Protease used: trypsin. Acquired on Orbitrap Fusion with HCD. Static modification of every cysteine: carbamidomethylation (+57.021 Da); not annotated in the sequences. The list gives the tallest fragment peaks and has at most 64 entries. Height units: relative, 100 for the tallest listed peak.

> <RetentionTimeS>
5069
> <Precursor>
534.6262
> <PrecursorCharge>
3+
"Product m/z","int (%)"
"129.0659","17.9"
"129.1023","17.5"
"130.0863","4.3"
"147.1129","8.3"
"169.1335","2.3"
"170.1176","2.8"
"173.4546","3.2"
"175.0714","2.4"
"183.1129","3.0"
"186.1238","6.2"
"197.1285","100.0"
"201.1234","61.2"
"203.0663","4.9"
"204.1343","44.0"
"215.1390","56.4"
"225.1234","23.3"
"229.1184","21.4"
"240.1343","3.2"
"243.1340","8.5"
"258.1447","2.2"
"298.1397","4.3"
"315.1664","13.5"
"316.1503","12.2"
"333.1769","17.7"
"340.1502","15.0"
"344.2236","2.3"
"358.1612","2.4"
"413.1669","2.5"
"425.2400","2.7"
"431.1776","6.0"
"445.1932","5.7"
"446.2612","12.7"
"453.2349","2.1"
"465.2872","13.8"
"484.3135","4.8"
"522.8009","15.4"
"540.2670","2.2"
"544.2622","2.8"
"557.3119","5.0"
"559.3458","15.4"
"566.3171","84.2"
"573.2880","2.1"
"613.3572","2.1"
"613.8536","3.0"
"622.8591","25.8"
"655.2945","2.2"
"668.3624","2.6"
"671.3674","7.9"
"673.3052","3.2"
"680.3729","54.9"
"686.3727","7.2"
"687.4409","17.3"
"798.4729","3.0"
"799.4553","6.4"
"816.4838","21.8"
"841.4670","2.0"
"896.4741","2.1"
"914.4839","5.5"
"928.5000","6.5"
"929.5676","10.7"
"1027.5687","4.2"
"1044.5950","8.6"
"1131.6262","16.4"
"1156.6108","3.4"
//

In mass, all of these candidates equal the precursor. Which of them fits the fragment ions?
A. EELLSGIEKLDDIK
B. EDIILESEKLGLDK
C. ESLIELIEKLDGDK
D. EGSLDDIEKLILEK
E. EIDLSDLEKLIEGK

Answer: E

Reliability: very strong, 99%
Fragment assignments: y_1 (147.11), y_2 (204.13), y_3 (333.18), y_4 (446.26), y_5 (559.35), y_6 (687.44), y_6(2+) (344.22), y_7 (816.48), y_8 (929.57), y_8(2+) (465.29), y_9 (1044.60), y_9(2+) (522.80), y_10 (1131.63), y_10(2+) (566.32), y_11(2+) (622.86), y_12(2+) (680.37), b_2 (243.13), b_3 (358.16), b_6 (673.31), b_10 (1156.61), y_1-H2O (129.10), y_1-NH3 (130.09), y_2-H2O (186.12), y_3-H2O (315.17), y_3-NH3 (316.15), y_7-H2O (798.47), y_7-NH3 (799.46), y_9-NH3 (1027.57), y_10-H2O(2+) (557.31), y_11-H2O(2+) (613.85), y_12-H2O(2+) (671.37), b_2-H2O (225.12), b_3-H2O (340.15), b_4-H2O (453.23), b_5-H2O (540.27), b_6-H2O (655.29), a_2 (215.14), SD-CO internal (175.07), LS-H2O internal (183.11), LS internal (201.12), SD internal (203.07), ID internal (229.12), EK-H2O internal (240.13), EK internal (258.14), DLSD internal (431.18), SDLE internal (445.19), LEKL internal (484.31)